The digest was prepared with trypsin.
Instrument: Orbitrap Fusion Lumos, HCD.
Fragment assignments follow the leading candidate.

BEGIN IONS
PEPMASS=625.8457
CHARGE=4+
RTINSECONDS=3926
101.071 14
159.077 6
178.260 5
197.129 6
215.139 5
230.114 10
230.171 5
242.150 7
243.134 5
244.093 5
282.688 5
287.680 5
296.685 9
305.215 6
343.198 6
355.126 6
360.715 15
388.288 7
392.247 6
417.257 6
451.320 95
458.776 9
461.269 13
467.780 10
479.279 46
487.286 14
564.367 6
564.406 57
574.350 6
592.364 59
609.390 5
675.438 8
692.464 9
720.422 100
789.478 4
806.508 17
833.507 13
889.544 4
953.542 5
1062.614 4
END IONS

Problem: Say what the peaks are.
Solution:
| m/z | ion |
|---|---|
| 451.32 | y1 +K[+304.2071] |
| 564.41 | y2 +L |
| 692.46 | y3 +Q |
| 806.51 | y4 +N |
| 953.54 | y5 +M[+15.9949] |
| 392.25 | b1 +[+304.2071]-S |
| 479.28 | b2 +S |
| 592.36 | b3 +I |
| 720.42 | b4 +Q |
| 833.51 | b5 +I |
| 1062.61 | b8 +TGA |
| 675.44 | y3-NH3 |
| 789.48 | y4-NH3 |
| 889.54 | y5-CH4SO |
| 461.27 | b2-H2O |
| 574.35 | b3-H2O |
| 564.37 | a3 |
| 159.08 | int TG |
| 197.13 | int IT-H2O |
| 215.14 | int IT |
| 230.11 | int TGA |
| 242.15 | int IQ |
| 243.13 | int LE |
| 244.09 | int DQ |
| 343.20 | int QIT |
| 101.07 | Imm-Q |
| 305.22 | cleaved tag |

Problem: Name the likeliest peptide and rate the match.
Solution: {"[+304.2071]-SSIQITGALEDQM[+15.9949]NQLK[+304.2071]": "confident, 99%"}

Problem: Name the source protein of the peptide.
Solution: Alpha-actinin-2 (Actn2, Q9JI91), residues 663 to 679.

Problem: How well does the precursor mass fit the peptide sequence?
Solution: The m/z calculates to 625.8448, so the error is +1.5 ppm.

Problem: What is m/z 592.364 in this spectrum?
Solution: What appears at m/z 592.364 is b3, namely the first 3 residues (SSI), charge 1+.

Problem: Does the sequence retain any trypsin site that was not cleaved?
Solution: No site was missed.